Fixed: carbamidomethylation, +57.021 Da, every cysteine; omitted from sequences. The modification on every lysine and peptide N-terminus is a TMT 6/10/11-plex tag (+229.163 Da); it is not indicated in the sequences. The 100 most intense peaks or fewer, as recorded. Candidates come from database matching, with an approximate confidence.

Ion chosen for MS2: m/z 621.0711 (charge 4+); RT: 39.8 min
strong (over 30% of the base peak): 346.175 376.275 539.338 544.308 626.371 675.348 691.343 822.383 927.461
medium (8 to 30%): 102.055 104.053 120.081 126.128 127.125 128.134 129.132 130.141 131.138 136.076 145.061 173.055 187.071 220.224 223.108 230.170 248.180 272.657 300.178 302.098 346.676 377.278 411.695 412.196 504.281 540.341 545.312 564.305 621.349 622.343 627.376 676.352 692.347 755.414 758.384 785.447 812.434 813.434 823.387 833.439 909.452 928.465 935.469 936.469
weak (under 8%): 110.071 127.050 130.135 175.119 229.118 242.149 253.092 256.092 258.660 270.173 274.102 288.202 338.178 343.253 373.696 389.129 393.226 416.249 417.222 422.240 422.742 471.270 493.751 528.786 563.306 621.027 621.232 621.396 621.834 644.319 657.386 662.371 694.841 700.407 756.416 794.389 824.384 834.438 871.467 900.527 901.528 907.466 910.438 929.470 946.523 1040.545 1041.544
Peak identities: y1+ +K at 376.275, y4+ +SGH at 657.386, y6+ +GA at 785.447, y6++ at 393.226, y8++ +GV at 471.270, y9++ +D at 528.786, y10++ +A at 564.305, y11++ +C at 644.319, y12++ +T at 694.841, b3+ +MTT at 563.306, b4+ +V at 662.371, b6+ +NG at 833.439, b7+ +L at 946.523, imm M at 104.053, imm H at 110.071, imm F at 120.081, tag ion at 230.170, reporter ion at 126.128, reporter ion at 127.125, reporter ion at 128.134, reporter ion at 129.132, reporter ion at 130.135, reporter ion at 130.141, reporter ion at 131.138, y1+ isotope at 377.278, b6+ isotope at 834.438
Proposed peptide: MTTVNGLFTCADGVGASGHK
How sure: 99%
Other contenders: -
Formula: C100[13C]8H175N27[15N]2O33S2 | Calculated monoisotopic mass: 2480.2558 Da | Mass error: -0.2 ppm | Explained intensity: 25% | Cleavages seen: 12 of 19 | Source protein: Adenylyl-sulfate reductase subunit alpha (DQK91_00230, A0A6P1ZPA3) | Location: 451-470 | Measured neutral mass: 2480.255 Da

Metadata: This one is from Oceanidesulfovibrio marinus. Sample details: run type: fraction series; strain: CS1; material: cells. Enzymatic digestion was performed using trypsin. Instrument = Q Exactive Plus; fragmentation = HCD.